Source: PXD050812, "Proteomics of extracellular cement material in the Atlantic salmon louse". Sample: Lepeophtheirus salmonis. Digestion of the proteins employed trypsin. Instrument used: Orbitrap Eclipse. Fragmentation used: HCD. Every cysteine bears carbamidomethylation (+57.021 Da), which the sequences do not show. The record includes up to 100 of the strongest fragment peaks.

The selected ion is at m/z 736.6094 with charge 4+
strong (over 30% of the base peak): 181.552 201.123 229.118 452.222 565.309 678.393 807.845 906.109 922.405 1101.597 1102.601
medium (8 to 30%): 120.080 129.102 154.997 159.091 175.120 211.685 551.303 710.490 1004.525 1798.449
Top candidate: DLMFMSHLQDTVTHADPPTQILYNR, very likely
Modified residues: none
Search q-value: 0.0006
Source protein: Eukaryotic translation initiation factor 3 subunit C (A0A0K2TVA6)
Observed mass: 2942.408 Da
Annotated peaks: 201.12 -> a2, 565.31 -> y4, 452.22 -> y3, 678.39 -> y5, 229.12 -> b2, 1102.60 -> y9 isotope, 1101.60 -> y9, 551.30 -> y9^2+, 120.08 -> immonium F, 175.12 -> y1